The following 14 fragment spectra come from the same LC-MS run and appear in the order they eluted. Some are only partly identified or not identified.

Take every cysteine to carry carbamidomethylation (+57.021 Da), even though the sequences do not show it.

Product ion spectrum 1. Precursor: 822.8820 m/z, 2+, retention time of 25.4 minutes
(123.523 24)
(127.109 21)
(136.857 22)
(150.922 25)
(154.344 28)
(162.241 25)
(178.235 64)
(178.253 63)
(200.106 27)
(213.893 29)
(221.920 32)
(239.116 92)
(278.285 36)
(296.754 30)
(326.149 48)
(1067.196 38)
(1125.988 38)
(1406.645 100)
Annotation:
1406.645 → y12
239.116 → b2
326.149 → b3
Rank 1: THSLQQQENTDSTR
P(correct): 60%

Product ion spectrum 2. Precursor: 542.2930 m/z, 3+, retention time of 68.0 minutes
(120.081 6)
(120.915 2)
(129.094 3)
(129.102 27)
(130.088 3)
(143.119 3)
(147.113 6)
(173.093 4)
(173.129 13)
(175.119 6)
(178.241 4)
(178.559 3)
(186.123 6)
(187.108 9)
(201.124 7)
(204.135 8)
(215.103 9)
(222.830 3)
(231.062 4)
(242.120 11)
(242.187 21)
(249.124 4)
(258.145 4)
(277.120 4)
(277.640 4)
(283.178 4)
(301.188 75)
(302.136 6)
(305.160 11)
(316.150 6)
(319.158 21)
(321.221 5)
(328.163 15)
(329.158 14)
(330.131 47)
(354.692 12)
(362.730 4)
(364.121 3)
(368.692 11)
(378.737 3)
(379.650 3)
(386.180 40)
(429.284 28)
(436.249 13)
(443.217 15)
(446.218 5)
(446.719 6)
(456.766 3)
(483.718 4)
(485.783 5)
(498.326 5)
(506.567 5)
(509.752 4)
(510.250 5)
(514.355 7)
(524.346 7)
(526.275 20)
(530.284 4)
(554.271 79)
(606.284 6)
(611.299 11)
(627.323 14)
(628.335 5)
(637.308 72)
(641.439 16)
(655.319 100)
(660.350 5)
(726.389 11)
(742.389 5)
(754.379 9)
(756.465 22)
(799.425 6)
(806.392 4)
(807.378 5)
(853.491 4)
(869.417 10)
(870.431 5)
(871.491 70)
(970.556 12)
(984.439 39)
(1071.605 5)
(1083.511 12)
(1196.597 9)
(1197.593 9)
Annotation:
147.113 → y1
204.135 → y2
301.188 → y3
429.284 → y4
641.439 → y6
321.221 → y6^2+
756.465 → y7
378.737 → y7^2+
871.491 → y8
436.249 → y8^2+
970.556 → y9
485.783 → y9^2+
1071.605 → y10
329.158 → b3
386.180 → b4
242.120 → b5^2+
554.271 → b6
277.640 → b6^2+
655.319 → b7
328.163 → b7^2+
754.379 → b8
869.417 → b9
984.439 → b10
1083.511 → b11
1196.597 → b12
129.102 → y1-H2O
130.088 → y1-NH3
186.123 → y2-H2O
187.108 → y2-NH3
283.178 → y3-H2O
853.491 → y8-H2O
637.308 → b7-H2O
319.158 → b7-H2O^2+
368.692 → b8-H2O^2+
483.718 → b10-H2O^2+
526.275 → a6
627.323 → a7
726.389 → a8
173.093 → int(AT)
173.129 → int(TV-CO)
201.124 → int(TV)
215.103 → int(VD)
231.062 → int(DD)
242.187 → int(LK)
316.150 → int(TVD)
330.131 → int(VDD)
443.217 → int(DDVL)
1197.593 → b12 isotope
Rank 1: RGDGPATVDDVLKPGK
P(correct): 99%
Precursor error: -0.5 ppm
Matched intensity: 84%
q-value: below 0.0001

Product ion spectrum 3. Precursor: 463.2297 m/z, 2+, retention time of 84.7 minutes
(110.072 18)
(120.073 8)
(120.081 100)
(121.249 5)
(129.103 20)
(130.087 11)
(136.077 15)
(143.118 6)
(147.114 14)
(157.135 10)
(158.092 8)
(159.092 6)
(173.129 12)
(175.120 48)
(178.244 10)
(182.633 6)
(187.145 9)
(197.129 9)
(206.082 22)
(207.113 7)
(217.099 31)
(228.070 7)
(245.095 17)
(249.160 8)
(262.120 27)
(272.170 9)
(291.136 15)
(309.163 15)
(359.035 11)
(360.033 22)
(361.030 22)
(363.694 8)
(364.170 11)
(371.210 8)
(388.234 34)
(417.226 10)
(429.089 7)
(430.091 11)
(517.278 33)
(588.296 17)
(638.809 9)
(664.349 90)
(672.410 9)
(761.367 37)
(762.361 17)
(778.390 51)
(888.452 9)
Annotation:
175.120 → y1
388.234 → y3
517.278 → y4
664.349 → y5
778.390 → y6
262.120 → b2
158.092 → y1-NH3
371.210 → y3-NH3
761.367 → y6-NH3
245.095 → b2-NH3
120.081 → F immonium
Rank 1: FNFENVR
P(correct): 99%
Precursor error: -0.6 ppm
Matched intensity: 51%
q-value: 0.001

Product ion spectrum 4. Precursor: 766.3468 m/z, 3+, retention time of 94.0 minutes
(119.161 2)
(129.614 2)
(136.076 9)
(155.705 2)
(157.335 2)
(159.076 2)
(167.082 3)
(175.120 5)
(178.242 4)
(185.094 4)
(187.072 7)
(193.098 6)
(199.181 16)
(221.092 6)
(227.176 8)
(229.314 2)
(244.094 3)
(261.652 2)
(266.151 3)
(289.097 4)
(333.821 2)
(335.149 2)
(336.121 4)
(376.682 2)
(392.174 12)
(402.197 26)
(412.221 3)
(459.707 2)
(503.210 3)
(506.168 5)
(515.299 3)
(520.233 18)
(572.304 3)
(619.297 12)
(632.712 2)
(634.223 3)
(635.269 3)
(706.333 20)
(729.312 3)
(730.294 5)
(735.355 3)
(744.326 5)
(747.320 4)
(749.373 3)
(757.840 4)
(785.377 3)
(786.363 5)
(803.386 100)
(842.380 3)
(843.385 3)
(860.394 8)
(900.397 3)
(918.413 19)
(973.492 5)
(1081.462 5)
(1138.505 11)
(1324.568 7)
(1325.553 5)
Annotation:
175.120 → y1
335.149 → y2
392.174 → y3
520.233 → y4
619.297 → y5
706.333 → y6
803.386 → y7
402.197 → y7^2+
918.413 → y8
459.707 → y8^2+
1081.462 → y9
1138.505 → y10
1324.568 → y12
227.176 → b2
572.304 → b6
860.394 → b8
973.492 → b9
503.210 → y4-NH3
785.377 → y7-H2O
786.363 → y7-NH3
900.397 → y8-H2O
842.380 → b8-H2O
199.181 → a2
159.076 → int(GE-CO)
167.082 → int(PS-H2O)
185.094 → int(PS)
187.072 → int(GE)
193.098 → int(GY-CO)
221.092 → int(GY)
244.094 → int(GEG)
289.097 → int(CQ)
336.121 → int(GYD)
412.221 → int(PSVQ)
136.076 → Y immonium
Rank 1: LISSGNCQLGEGYDPSVQGCR
P(correct): 99%
Precursor error: -1.2 ppm
Matched intensity: 82%
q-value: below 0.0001

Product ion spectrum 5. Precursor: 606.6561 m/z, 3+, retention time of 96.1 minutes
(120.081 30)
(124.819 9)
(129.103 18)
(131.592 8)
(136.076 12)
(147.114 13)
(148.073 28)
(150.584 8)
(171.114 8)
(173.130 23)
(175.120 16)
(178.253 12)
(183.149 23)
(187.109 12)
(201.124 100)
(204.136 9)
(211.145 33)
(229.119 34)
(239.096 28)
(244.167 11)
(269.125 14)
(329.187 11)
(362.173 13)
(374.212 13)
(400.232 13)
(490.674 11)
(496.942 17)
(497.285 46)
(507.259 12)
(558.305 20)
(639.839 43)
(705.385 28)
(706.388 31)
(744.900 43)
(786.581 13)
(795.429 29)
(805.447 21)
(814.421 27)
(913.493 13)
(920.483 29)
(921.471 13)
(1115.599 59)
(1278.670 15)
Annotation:
147.114 → y1
1115.599 → y10
558.305 → y10^2+
1278.670 → y11
639.839 → y11^2+
744.900 → y13^2+
496.942 → y13^3+
795.429 → y14^2+
229.119 → b2
129.103 → y1-H2O
913.493 → y8-H2O
201.124 → a2
374.212 → int(PIY)
136.076 → Y immonium
Rank 1: DITPIYPSKEEEVAVK
P(correct): 90%
Precursor error: +0.3 ppm
Matched intensity: 44%
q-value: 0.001

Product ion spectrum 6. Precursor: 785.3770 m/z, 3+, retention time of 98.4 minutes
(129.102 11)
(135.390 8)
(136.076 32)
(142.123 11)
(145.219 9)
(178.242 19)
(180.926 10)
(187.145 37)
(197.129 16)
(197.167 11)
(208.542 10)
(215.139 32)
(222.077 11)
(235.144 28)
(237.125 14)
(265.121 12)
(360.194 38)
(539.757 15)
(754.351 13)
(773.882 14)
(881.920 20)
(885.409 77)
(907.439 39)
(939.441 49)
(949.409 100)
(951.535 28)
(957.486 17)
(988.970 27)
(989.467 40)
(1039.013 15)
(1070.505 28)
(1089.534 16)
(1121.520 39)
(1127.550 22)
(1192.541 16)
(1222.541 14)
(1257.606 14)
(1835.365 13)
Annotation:
949.409 → y8
773.882 → y13^2+
881.920 → y15^2+
939.441 → y16^2+
988.970 → y17^2+
1070.505 → y18^2+
215.139 → b2
885.409 → y8-CH4SO
1127.550 → y10-CH4SO
907.439 → y16-CH4SO^2+
197.129 → b2-H2O
360.194 → b3-H2O
187.145 → a2
237.125 → int(TY-CO)
265.121 → int(TY)
136.076 → Y immonium
989.467 → y17^2+ isotope
Rank 1: ITYVDSELLENKPGM[+15.9949]EEQSR
P(correct): 90%
Precursor error: -0.7 ppm
Matched intensity: 64%
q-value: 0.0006

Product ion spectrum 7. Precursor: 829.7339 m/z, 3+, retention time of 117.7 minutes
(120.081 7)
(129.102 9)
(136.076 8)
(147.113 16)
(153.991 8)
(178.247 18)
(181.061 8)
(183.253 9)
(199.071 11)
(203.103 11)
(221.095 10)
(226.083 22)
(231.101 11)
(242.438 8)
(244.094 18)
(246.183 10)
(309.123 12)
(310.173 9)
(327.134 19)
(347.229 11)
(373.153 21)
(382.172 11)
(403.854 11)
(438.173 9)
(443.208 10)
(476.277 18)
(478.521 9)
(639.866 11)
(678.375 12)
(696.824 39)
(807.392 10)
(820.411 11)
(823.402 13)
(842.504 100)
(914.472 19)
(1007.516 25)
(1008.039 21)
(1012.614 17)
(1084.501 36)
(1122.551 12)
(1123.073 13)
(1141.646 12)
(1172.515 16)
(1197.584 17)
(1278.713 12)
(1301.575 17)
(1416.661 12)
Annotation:
147.113 → y1
347.229 → y3
476.277 → y4
842.504 → y8
1012.614 → y10
1141.646 → y11
1278.713 → y12
639.866 → y12^2+
914.472 → y17^2+
1007.516 → y19^2+
1122.551 → y21^2+
244.094 → b2
129.102 → y1-H2O
226.083 → b2-H2O
327.134 → b3-H2O
203.103 → int(TE-CO)
231.101 → int(TE)
136.076 → Y immonium
Rank 1: ENTEGEYSGLEHEAVPGIVESIK
P(correct): 90%
Precursor error: -0.6 ppm
Matched intensity: 47%
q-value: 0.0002

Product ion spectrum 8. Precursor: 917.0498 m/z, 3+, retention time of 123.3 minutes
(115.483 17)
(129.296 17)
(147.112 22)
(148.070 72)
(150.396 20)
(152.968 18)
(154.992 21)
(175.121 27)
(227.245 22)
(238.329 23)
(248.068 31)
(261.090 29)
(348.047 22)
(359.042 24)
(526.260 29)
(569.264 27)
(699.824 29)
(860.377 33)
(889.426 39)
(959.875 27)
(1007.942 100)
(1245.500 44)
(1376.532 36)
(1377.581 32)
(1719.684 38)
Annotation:
175.121 → y1
1245.500 → y10
1376.532 → y11
1719.684 → y14
1007.942 → y17^2+
261.090 → b2
Rank 1: MESCLNPVVDDIMSGCDKECYAR
P(correct): 90%
Precursor error: -1.7 ppm
Matched intensity: 34%
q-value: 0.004

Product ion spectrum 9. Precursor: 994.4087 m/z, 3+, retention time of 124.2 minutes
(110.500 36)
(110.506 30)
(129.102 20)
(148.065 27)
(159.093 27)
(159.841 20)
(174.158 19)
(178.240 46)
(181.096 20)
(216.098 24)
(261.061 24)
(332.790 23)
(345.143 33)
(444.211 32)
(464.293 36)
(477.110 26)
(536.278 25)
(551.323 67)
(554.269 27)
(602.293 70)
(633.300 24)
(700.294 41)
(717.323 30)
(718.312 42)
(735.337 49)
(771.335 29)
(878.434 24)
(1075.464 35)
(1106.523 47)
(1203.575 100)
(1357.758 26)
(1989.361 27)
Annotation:
536.278 → y4
878.434 → y7
1106.523 → y9
1203.575 → y10
602.293 → y10^2+
771.335 → b6
129.102 → y1-H2O
633.300 → y5-NH3
554.269 → int(PPMID)
159.093 → W immonium
Rank 1: KPEDWDDEM[+15.9949]DGEWEPPMIDNPEYK
P(correct): 60%

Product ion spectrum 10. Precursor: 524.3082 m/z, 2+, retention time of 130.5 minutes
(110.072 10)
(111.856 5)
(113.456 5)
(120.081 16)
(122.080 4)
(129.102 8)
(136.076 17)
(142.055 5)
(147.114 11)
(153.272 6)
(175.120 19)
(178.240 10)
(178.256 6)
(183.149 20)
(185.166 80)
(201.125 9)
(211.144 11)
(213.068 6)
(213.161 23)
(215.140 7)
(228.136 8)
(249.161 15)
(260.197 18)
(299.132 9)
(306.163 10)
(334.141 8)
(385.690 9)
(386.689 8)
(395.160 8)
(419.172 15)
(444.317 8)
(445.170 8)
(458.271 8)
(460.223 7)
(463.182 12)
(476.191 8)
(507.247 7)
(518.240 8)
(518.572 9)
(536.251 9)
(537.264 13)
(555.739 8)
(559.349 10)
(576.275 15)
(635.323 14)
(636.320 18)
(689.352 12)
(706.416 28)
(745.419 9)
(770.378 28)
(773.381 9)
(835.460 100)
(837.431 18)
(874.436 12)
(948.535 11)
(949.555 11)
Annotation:
147.114 → y1
260.197 → y2
444.317 → y4
559.349 → y5
706.416 → y6
835.460 → y7
948.535 → y8
213.161 → b2
129.102 → y1-H2O
185.166 → a2
334.141 → int(FDA)
463.182 → int(EFDA)
120.081 → F immonium
Rank 1: VIEFDALLK
P(correct): 99%
Precursor error: +0.6 ppm
Matched intensity: 42%
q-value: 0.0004

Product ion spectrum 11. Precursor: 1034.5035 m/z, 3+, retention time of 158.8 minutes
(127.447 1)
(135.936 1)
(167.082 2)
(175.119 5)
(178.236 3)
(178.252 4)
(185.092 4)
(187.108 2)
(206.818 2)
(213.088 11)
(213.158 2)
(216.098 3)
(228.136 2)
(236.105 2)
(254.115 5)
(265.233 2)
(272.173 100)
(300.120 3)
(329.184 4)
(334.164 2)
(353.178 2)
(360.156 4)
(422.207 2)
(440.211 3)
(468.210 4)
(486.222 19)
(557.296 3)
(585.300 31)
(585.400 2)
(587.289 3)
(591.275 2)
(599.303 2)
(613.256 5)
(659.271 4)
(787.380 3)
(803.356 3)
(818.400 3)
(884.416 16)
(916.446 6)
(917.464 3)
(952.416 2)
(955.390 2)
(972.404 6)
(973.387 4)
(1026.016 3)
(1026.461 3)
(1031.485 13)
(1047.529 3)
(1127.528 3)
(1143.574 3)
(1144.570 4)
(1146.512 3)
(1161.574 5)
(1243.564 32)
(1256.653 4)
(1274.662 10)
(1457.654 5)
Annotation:
175.119 → y1
272.173 → y2
585.300 → y5
884.416 → y8
1031.485 → y9
1146.512 → y10
1243.564 → y11
1457.654 → y13
1047.529 → b9
1161.574 → b10
1274.662 → b11
916.446 → b8-H2O
1143.574 → b10-H2O
1144.570 → b10-NH3
1256.653 → b11-H2O
167.082 → int(PS-H2O)
185.092 → int(PS)
187.108 → int(SV)
213.088 → int(PD)
228.136 → int(LN)
300.120 → int(PSD)
360.156 → int(PDF)
486.222 → int(PSSVD)
659.271 → int(PDFPSD)
Rank 1: LTIENFSELNLPSSVDVPDFPSDPTDPR
P(correct): 90%
Precursor error: +0.3 ppm
Matched intensity: 75%
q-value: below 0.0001

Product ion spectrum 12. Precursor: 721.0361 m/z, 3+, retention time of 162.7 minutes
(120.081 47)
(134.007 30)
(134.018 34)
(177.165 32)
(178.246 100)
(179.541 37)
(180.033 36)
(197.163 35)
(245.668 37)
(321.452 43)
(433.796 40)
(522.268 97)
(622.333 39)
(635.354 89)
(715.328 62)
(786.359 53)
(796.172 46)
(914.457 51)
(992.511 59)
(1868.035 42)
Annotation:
522.268 → y4
635.354 → y5
992.511 → y8
715.328 → b6
120.081 → F immonium
Rank 1: IENPNFQNVLDEILYSPR
P(correct): 60%

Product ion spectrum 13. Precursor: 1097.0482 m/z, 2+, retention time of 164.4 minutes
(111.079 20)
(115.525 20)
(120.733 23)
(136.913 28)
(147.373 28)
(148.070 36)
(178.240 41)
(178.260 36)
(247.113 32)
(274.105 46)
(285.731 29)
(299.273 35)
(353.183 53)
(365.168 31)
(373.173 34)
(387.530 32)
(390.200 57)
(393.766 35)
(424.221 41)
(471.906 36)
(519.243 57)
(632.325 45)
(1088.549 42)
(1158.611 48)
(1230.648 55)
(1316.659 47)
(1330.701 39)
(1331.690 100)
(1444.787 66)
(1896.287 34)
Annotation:
390.200 → y3
519.243 → y4
632.325 → y5
1158.611 → y10
1330.701 → y12
373.173 → y3-NH3
1316.659 → b13-NH3
1088.549 → prec-NH3^2+
274.105 → int(SGE)
Rank 1: SEFSGEILTAAINEVIENEK
P(correct): 90%
Precursor error: -1.4 ppm
Matched intensity: 34%
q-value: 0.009

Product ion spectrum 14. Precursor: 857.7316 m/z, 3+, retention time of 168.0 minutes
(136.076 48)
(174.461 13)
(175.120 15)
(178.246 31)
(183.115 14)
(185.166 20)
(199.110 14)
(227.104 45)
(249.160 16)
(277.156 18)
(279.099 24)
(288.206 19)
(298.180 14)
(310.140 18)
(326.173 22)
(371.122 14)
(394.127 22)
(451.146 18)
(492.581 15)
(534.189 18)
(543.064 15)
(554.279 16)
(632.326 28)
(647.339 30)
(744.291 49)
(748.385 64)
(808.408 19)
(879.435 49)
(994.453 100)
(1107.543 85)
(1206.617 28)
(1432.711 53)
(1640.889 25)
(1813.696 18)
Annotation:
175.120 → y1
288.206 → y2
647.339 → y5
748.385 → y6
879.435 → y7
994.453 → y8
1107.543 → y9
554.279 → y9^2+
1206.617 → y10
1432.711 → y12
744.291 → b7-H2O
183.115 → a2
199.110 → int(TP)
227.104 → int(PE)
249.160 → int(LY-CO)
277.156 → int(LY)
279.099 → int(YD)
326.173 → int(PEV)
394.127 → int(YDD)
451.146 → int(YDDG)
136.076 → Y immonium
Rank 1: [-17.0265]-QVYDDGTLYTPEVLDMTTEELR
P(correct): 90%
Precursor error: -0.2 ppm
Matched intensity: 75%
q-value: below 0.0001

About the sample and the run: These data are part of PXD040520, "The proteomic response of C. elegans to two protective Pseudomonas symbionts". Taxon: Caenorhabditis elegans. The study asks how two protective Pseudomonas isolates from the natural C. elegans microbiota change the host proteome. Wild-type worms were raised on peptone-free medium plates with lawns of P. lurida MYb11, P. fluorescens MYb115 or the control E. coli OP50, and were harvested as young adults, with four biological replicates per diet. Experimental condition: material: whole body; genotype: wild type; treatment: Pseudomonas lurida MYb11; time: 12 h post L4 (young adult); medium: peptone-free medium plates. Digestion was done with trypsin. Mass spectrometer: Orbitrap Fusion Lumos. Fragmentation method: HCD.